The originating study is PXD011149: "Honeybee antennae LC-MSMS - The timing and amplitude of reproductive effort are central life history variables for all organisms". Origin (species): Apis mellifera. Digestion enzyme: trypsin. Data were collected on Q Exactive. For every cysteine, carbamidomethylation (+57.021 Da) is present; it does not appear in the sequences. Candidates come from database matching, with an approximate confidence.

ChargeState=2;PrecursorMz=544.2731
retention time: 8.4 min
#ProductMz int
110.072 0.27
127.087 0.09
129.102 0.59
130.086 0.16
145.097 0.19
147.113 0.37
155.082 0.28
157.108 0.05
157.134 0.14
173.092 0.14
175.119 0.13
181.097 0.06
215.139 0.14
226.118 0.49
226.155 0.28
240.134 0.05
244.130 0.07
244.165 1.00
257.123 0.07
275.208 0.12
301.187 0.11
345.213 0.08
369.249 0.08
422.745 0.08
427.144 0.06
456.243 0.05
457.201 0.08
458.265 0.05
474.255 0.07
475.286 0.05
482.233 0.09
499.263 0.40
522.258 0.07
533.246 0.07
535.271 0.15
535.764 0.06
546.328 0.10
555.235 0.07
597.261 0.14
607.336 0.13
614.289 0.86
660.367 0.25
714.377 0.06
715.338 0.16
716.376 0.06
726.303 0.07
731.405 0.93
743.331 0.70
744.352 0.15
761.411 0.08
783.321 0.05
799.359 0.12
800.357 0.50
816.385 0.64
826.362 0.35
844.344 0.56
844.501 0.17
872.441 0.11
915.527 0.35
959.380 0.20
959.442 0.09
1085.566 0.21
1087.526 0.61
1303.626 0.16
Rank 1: RINDDETPK 0.99
Modified residues: none; Formula: C44H74N14O18; Explained intensity: 39%; Protein: Small ubiquitin-related modifier (409308, A0A7M7TF00); Position in protein: 69-77; Neutral mass: 1086.532 Da; Order not shown by the fragments: R1-D4
Fragment annotation:
244.165 y2
614.289 b5
743.331 b6
129.102 y1-H2O
499.263 b4
147.113 y1
826.362 b7-H2O
226.155 y2-H2O
130.086 y1-NH3
715.338 a6
535.271 parent-H2O++
597.261 b5-NH3
482.233 b4-NH3
345.213 y3
726.303 b6-NH3
474.255 y4
535.764 parent-NH3++
456.243 y4-H2O